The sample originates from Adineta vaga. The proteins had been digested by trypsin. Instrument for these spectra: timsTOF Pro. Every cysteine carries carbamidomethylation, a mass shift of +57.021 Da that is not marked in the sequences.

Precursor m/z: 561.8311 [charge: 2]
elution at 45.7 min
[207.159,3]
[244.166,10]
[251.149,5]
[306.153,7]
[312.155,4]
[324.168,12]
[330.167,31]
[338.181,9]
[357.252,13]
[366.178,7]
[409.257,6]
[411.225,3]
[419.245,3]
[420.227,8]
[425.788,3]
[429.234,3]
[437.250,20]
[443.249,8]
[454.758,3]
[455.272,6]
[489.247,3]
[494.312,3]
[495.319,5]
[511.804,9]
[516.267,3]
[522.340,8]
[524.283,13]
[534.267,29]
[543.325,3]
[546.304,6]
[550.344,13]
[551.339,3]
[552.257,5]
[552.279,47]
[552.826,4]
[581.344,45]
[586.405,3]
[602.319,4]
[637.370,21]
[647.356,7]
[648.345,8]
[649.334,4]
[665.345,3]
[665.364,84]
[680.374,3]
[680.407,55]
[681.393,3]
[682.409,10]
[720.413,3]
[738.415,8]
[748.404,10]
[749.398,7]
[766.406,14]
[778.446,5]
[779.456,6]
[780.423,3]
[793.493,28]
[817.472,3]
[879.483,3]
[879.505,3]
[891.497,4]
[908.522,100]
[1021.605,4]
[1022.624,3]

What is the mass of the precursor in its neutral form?
1121.648 Da = 2 × (m/z − 1.00728).

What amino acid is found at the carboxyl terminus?
K = lysine.

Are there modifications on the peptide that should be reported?
Modifications to report: none.

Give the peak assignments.
244.17 -> y2 +PK, 357.25 -> y3 +L, 494.31 -> y4 +H, 581.34 -> y5 +S, 680.41 -> y6 +V, 793.49 -> y7 +L, 908.52 -> y8 +D, 454.76 -> y8 2+, 1021.61 -> y9 +L, 330.17 -> b3 +TLD, 443.25 -> b4 +L, 766.41 -> b7 +VSH, 879.48 -> b8 +L, 891.50 -> y8-NH3, 312.16 -> b3-H2O, 748.40 -> b7-H2O, 738.42 -> a7, 552.83 -> precursor-H2O 2+, 251.15 -> int HL, 324.17 -> int VSH, 338.18 -> int SHL, 437.25 -> int LVSH

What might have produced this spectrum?
TLDLVSHLPK, near certain

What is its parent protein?
STAS domain-containing protein (KXQ929_LOCUS2126, A0A818JSF3, Adineta steineri), residues 743 to 752 (shared; other genes: 12).